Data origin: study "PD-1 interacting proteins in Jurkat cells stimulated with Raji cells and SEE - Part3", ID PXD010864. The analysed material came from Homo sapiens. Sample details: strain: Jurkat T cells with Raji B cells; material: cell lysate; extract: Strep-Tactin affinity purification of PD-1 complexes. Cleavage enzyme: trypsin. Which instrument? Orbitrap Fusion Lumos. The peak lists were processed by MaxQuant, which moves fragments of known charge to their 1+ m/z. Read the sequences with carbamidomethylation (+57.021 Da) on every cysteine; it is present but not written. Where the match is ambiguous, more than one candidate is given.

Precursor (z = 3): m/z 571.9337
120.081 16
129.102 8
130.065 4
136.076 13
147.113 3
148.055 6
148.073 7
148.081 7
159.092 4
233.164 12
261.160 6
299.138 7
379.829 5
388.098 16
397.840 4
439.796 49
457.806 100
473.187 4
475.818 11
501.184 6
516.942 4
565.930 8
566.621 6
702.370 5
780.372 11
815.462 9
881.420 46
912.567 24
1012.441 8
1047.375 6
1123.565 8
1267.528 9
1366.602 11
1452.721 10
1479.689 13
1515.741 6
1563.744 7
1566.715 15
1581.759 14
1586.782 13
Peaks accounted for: y12 = 1267.528, y13 +V = 1366.602, y14 +L = 1479.689, y15 +S = 1566.715, b10 = 1012.441, parent-H2O+++ = 565.930, imm(F) = 120.081
Hits:
1. FSLVGIGGQDLNEGNR plus a calcium ion in place of two protons (+37.947 Da), site not determined (about even)
Precursor neutral mass: 1712.779 Da